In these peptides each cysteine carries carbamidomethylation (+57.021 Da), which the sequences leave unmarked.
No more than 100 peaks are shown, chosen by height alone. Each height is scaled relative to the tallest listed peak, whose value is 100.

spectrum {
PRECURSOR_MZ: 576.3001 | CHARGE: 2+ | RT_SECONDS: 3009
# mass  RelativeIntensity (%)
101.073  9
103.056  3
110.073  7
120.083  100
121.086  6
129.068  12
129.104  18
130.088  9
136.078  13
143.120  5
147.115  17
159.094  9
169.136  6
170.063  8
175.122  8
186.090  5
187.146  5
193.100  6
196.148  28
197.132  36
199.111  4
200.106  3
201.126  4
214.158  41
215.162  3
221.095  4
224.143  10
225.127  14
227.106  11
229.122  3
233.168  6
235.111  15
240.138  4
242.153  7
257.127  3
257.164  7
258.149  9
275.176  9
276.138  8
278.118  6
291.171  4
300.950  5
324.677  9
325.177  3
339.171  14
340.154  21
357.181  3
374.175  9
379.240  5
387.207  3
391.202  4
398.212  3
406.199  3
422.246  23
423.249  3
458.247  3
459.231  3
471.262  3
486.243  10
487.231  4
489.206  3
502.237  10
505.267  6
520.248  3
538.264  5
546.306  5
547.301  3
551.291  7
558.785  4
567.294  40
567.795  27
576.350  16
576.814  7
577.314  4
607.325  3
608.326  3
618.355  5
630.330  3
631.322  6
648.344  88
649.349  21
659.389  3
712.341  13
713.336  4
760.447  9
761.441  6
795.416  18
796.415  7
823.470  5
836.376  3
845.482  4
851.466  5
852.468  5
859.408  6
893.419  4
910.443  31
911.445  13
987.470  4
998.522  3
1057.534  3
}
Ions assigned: {"120.083": "imm. F", "648.344": "y5", "214.158": "a2", "567.294": "precursor-H2O(2+)", "910.443": "y7", "567.795": "precursor-H2O(2+)+i", "422.246": "y3", "340.154": "b3-NH3", "649.349": "y5+i", "795.416": "y6", "129.104": "y1-H2O", "147.115": "y1", "225.127": "b2-NH3", "339.171": "b3-H2O", "911.445": "y7+i", "712.341": "b6-H2O", "227.106": "internal PE", "502.237": "internal PEFQ", "486.243": "b4-H2O", "224.143": "b2-H2O", "275.176": "y2", "101.073": "a1", "130.088": "y1-NH3", "374.175": "internal FPE", "258.149": "y2-NH3", "324.677": "y5(2+)", "276.138": "internal FQ", "257.164": "y2-H2O", "551.291": "y4", "242.153": "b2", "796.415": "y6+i", "859.408": "b7-H2O", "121.086": "imm. F+i", "631.322": "y5-NH3", "487.231": "b4-NH3", "987.470": "b8-H2O", "199.111": "internal PE-CO", "893.419": "y7-NH3", "201.126": "internal ID-CO", "423.249": "y3+i", "325.177": "y5(2+)+i", "398.212": "y6(2+)", "215.162": "a2+i", "489.206": "internal DFPE", "357.181": "b3", "229.122": "internal ID", "630.330": "y5-H2O"}
Suggested sequence: QIDFPEFQK, confident, 99%
Mods: none; Molecular formula: C54H78N12O16; Calculated mass: 1150.5659 Da; Intensity explained: 67%; Bonds covered: 7 of 8; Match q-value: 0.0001; Order taken from the database: Q1-I2

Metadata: The sample: material: bacterial cells; medium: meat simulation medium; time: exponential growth phase. The proteins underwent trypsin digestion. Acquired on Q Exactive HF-X with HCD.